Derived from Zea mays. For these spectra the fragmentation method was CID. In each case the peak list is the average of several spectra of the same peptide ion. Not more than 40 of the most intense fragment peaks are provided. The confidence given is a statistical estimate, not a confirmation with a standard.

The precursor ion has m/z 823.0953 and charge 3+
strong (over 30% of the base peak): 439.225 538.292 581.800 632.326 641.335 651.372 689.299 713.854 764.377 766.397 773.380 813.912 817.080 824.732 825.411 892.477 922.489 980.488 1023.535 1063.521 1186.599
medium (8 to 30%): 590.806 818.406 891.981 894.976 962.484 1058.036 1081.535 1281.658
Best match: ELDLHTATVTVTYTVGDIVYTR, probable, 90%
Mods: none | Molecular formula: C110H175N27O37 | Share of listed intensity explained: 77% | Cleavages seen: 10 of 21 | Residues the ladder does not order: E1-V9, V15-G16, Y20-R22
Ion assignments: 439.225 y3, 538.292 y4, 581.800 b11-H2O²⁺, 590.806 b11²⁺, 632.326 b12-H2O²⁺, 641.335 b12²⁺, 651.372 y5, 713.854 b13-H2O²⁺, 764.377 b14-H2O²⁺, 766.397 y6, 773.380 b14²⁺, 813.912 b15-H2O²⁺, 817.080 precursor-H2O³⁺, 922.489 y8, 962.484 b9-H2O, 980.488 b9, 1023.535 y9, 1063.521 b10-H2O, 1081.535 b10, 1186.599 y10, 1281.658 b12